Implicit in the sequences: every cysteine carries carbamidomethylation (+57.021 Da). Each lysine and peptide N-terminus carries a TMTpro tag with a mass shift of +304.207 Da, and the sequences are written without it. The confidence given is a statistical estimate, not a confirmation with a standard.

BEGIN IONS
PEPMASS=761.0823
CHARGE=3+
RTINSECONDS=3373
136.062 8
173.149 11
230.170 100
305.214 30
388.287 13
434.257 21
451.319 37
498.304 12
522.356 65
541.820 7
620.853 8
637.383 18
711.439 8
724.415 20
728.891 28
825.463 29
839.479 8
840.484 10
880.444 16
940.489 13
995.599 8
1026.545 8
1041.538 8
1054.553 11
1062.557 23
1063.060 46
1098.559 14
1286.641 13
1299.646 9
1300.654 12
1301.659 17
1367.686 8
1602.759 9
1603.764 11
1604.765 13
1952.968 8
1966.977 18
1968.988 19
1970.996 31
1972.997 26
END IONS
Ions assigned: 451.319 (y(1)+); 522.356 (y(2)+); 637.383 (y(3)+); 724.415 (y(4)+); 825.463 (y(5)+); 940.489 (y(6)+); 1041.538 (y(7)+); 1098.559 (y(8)+); 1286.641 (y(10)+); 434.257 (b(1)+); 995.599 (b(3)+); 498.304 (b(3)++); 541.820 (b(4)++); 620.853 (b(6)++); 728.891 (b(8)++); 880.444 (b(11)++); 305.214 (tag ion)
Suggested sequence: EKESTGTDTSDAK [secure, 99%]
Modifications: only the fixed ones
Monoisotopic mass: 2280.2267 Da
Mass error: -0.7 ppm
Intensity explained: 45%
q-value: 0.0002
Protein match: G protein-regulated inducer of neurite outgrowth 3 (GPRIN3, Q6ZVF9)
Taxon: Homo sapiens
Stretches of unproven order: K2-E3

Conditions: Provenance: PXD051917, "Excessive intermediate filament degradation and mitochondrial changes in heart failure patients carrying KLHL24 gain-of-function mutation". Sample from Homo sapiens. Protease for the digest: trypsin. Fragmentation was carried out by HCD, with Orbitrap Exploris 480 as the instrument.